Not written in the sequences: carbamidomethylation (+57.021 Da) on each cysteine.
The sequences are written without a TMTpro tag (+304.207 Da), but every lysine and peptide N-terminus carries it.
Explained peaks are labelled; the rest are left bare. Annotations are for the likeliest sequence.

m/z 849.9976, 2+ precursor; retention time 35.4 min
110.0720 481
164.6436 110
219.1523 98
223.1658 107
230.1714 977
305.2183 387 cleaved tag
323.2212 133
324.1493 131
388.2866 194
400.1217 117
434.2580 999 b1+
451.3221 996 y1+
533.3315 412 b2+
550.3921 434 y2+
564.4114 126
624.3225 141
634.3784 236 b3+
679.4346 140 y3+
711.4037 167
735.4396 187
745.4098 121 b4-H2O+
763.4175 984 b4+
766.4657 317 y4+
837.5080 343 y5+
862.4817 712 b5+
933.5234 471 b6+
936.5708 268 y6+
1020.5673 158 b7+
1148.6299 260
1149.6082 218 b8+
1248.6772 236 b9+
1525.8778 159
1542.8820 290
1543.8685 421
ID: EVTEVASEVK (0.99)
Monoisotopic mass: 1697.9697 Da
Precursor mass error: +6.5 ppm
Intensity explained: 64%
Backbone bonds with an ion: 9 of 9
Source protein: Microtubule-associated protein (Map2, A0A668KLC6)
Order not fixed by the main ion series: none

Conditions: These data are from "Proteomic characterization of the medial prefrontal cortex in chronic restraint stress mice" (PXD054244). Origin (species): Mus musculus. Recorded for this sample: material: medial prefrontal cortex. Protease used: trypsin. Acquired on Orbitrap Fusion Lumos.